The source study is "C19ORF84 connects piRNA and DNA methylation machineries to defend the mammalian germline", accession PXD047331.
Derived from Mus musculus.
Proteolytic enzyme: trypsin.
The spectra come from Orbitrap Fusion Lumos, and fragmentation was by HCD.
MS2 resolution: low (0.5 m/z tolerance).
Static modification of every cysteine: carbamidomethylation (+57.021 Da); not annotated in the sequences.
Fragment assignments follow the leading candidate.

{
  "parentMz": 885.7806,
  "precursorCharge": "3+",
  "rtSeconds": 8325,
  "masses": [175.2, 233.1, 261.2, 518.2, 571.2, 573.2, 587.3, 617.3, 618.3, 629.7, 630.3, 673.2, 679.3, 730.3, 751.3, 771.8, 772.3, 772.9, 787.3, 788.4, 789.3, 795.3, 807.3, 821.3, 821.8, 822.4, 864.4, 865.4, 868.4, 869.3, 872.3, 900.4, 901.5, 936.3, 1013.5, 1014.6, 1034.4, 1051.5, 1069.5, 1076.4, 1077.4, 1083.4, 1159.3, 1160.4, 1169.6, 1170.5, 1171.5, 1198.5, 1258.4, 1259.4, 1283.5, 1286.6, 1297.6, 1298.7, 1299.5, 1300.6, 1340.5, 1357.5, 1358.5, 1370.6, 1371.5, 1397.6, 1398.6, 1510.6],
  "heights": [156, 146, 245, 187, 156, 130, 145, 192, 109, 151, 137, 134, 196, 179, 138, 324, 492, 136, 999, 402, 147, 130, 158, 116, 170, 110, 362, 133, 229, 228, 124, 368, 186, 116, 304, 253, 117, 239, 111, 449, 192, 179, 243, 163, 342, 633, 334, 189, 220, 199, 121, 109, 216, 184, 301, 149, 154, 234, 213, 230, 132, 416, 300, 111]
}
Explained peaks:
175.2 y1
518.2 y4
617.3 y5
629.7 b11²⁺
679.3 b12²⁺
730.3 y6
772.3 b14²⁺
787.3 y7
788.4 y7 isotope
821.8 b15²⁺
864.4 y16²⁺
872.3 b7
900.4 y8
901.5 y8 isotope
1013.5 y9
1069.5 b20²⁺
1159.3 b10
1160.4 b10 isotope
1169.6 y11
1258.4 b11
1259.4 b11 isotope
1357.5 b12
1358.5 b12 isotope
1397.6 y13
1398.6 y13 isotope
Proposed peptide: HYQEEGQGTEVVQ[Deamidated]GVLLGLVVEDR
Reliability: 75%
Measured neutral mass: 2654.320 Da